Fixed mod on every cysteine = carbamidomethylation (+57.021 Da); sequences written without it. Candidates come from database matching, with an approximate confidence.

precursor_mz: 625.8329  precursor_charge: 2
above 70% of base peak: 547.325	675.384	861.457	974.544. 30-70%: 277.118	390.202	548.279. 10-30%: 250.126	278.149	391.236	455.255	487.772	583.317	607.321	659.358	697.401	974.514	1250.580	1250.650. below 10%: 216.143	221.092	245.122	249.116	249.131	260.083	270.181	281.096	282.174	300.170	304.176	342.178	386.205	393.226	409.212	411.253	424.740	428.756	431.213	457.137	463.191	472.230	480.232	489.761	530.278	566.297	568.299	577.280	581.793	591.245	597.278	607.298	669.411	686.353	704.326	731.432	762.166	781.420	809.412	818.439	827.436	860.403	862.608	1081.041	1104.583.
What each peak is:
ion	m/z
y2 +MK	278.149
y3 +L	391.236
y5 +GV	547.325
y6 +Q	675.384
y7 +W	861.457
y8 +L	974.544
y8(2+)	487.772
b2 +FE	277.118
b3 +L	390.202
b5 +WQ	704.326
prec	1250.650
int. GVL	270.181
int. LW	300.170
Match: FELWQGVLMK, 0.99
PTMs: none
Elemental formula: C60H91N13O14S
Bonds covered: 6 of 9
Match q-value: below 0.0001
From protein: TolC family protein (Amuc_0354, B2UMY7)
Location: 368-377
Observed mass: 1249.651 Da

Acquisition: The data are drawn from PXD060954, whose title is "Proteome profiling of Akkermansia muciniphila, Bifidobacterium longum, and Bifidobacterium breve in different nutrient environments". Derived from Akkermansia muciniphila ATCC BAA-835. Recorded for this sample: strain: ATCC BAA-835; treatment: monoculture; medium: BHI base medium; material: cell pellet; time: 24 h. Protein digestion was performed with trypsin. For these measurements the instrument was timsTOF Pro.